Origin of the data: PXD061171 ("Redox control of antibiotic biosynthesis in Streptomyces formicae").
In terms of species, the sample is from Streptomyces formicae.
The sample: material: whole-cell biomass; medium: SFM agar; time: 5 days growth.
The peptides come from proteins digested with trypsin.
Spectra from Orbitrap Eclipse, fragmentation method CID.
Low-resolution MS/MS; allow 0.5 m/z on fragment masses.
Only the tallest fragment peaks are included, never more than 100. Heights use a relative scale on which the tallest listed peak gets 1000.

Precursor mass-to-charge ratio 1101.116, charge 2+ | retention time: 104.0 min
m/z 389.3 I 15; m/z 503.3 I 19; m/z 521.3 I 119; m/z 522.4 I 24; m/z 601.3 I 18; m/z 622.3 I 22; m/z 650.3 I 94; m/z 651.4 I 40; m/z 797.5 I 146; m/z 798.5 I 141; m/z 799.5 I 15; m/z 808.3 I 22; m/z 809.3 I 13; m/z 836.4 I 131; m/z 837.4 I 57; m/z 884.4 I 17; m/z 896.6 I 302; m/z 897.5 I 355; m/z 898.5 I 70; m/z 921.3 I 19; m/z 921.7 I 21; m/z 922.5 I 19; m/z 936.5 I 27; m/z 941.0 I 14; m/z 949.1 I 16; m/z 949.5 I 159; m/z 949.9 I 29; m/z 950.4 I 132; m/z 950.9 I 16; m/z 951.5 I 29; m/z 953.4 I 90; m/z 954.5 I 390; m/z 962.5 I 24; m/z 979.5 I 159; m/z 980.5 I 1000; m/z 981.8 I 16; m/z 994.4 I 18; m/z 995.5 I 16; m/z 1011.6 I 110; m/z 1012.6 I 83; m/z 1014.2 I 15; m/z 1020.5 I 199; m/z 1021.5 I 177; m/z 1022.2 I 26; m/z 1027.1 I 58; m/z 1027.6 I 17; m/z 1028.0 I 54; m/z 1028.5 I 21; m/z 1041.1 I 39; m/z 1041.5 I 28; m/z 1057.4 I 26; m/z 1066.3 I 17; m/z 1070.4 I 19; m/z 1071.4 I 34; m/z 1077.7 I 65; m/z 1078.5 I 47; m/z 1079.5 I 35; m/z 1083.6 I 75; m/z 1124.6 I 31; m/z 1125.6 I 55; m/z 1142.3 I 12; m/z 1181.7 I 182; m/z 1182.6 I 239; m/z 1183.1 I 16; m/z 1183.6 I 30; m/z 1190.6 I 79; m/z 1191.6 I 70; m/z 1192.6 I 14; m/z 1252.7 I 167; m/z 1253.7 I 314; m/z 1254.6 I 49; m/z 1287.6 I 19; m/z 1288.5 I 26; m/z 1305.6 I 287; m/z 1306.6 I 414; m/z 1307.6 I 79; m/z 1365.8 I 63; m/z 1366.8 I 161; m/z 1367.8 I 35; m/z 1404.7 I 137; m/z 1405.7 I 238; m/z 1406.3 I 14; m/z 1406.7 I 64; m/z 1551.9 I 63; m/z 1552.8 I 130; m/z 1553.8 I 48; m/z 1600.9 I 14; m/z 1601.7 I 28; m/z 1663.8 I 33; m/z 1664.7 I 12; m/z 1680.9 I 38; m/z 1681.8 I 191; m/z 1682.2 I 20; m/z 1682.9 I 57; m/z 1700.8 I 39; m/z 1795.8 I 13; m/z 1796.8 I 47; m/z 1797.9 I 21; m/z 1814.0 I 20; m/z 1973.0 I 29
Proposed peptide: [TMTpro]-TDEWLAGLDVPVVLVDR (prob. 99%)
Modified residues: a TMTpro tag on the N-terminus; Formula: C94[13C]7H162N22[15N]2O30; Calculated mass: 2200.2064 Da; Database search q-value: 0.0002; Source protein: Putative ribose/arabinose operon repressor, lacI-family transcriptional regulator (KY5_6166, A0A291QI79); Observed mass: 2200.217 Da; Stretches of unproven order: T1-D2, P11-V12, V13-R17
Labelled peaks: 601.3: y5; 797.5: y7; 896.6: y8; 1011.6: y9; 1124.6: y10; 1181.7: y11; 1252.7: y12; 1365.8: y13; 1551.9: y14; 1680.9: y15; 521.3: b2; 650.3: b3; 836.4: b4; 949.5: b5; 1020.5: b6; 1077.7: b7; 1190.6: b8; 1305.6: b9; 1404.7: b10; 1600.9: b12; 1663.8: y15-17; 1287.6: b9-18; 1681.8: b13-18; 622.3: a3; 808.3: a4; 522.4: b2 iso1; 651.4: b3 iso1; 837.4: b4 iso1; 1012.6: y9 iso1; 1078.5: b7 iso1; 1191.6: b8 iso1; 1664.7: y15-17 iso1